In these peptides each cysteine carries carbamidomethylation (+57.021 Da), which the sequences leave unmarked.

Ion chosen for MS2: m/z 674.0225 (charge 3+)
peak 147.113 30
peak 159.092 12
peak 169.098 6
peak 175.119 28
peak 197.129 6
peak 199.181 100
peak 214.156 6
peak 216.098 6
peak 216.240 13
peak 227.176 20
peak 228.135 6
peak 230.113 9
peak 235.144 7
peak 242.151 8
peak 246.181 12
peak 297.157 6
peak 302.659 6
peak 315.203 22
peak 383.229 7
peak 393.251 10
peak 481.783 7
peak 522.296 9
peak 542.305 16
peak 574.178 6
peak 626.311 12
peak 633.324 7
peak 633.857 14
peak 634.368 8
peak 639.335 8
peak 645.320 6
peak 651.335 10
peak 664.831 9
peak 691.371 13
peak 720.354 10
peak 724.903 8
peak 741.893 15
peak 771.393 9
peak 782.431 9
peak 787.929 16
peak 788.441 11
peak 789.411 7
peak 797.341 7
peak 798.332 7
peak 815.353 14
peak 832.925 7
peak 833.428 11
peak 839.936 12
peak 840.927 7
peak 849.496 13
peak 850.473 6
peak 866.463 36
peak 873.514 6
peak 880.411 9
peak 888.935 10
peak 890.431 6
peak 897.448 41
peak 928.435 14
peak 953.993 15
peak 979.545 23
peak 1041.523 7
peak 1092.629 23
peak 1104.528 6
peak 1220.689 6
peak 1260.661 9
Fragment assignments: 147.113 is y(1), 197.129 is y(3)^2, 199.181 is a(2), 227.176 is b(2), 246.181 is y(2), 393.251 is y(3), 522.296 is y(4), 633.324 is y(5)-18, 651.335 is y(5), 724.903 is y(12)^2, 782.431 is y(13)^2, 839.936 is y(14)^2, 866.463 is y(7), 888.935 is y(15)-17^2, 897.448 is y(15)^2, 928.435 is b(8), 953.993 is y(16)^2, 979.545 is y(8), 1041.523 is b(9), 1092.629 is y(9)
Interpretation: IIDDDNNKLISKEEFVK
Confidence: 99%
Alternatives: none
Formula: C89H146N22O31 | Calculated mass: 2019.0524 Da | Precursor mass error: -3.3 ppm | Bonds covered: 13 of 16 | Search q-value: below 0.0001 | Protein match: Calcyphosin protein (A0A068Y9B8) | Taxon: Echinococcus multilocularis | Order taken from the database: N6-K8, S11-K12

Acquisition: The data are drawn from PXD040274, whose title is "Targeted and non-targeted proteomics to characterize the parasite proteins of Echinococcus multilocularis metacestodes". Source species: Echinococcus multilocularis. Sample details: material: metacestode vesicle tissue; method: nanoLC C18, Q Exactive, data-dependent label-free. The peptides come from proteins digested with trypsin. Fragmentation was carried out by HCD.